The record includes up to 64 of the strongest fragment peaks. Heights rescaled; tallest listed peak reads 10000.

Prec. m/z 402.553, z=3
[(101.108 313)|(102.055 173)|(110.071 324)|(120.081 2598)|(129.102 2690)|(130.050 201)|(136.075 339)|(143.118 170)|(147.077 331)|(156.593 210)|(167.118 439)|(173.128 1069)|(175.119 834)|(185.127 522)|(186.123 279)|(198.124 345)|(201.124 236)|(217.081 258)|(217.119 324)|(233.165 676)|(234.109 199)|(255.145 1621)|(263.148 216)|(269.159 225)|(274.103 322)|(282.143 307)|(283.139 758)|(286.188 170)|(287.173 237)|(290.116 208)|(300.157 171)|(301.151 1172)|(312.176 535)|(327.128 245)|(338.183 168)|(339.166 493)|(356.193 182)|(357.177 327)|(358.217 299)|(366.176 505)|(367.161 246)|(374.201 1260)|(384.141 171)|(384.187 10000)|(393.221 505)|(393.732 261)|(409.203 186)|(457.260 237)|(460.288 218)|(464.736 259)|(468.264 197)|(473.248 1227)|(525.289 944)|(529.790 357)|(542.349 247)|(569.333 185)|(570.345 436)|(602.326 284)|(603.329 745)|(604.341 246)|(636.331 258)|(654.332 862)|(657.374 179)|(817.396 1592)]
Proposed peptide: FLKYEGGVHR (confidence 0.99)
PTMs: none | Elemental formula: C56H84N16O14 | Calculated monoisotopic mass: 1204.6353 Da | Intensity explained: 31% | Bonds covered: 8 of 9 | Observed mass: 1204.637 Da
Peak labels: 175.119 is y1, 312.176 is y2, 156.593 is y2^2+, 468.264 is y4, 525.289 is y5, 263.148 is y5^2+, 654.332 is y6, 817.396 is y7, 409.203 is y7^2+, 473.248 is y8^2+, 529.790 is y9^2+, 464.736 is y8-17^2+, 186.123 is b3-18^2+, 233.165 is a2, 603.329 is prec^2+, 101.108 is immonium K, 102.055 is immonium E, 110.071 is immonium H, 120.081 is immonium F, 136.075 is immonium Y

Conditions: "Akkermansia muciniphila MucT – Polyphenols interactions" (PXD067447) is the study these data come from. The sample was taken from Akkermansia muciniphila ATCC BAA-835. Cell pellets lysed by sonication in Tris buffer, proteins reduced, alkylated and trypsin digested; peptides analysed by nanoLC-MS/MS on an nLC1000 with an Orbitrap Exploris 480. Sample details: strain: MucT (ATCC BAA-835); material: cells; medium: basal medium; treatment: vehicle control; time: 21 h. Enzymatic digestion was performed using trypsin. Note that the data were acquired on Orbitrap Exploris 480 with HCD fragmentation.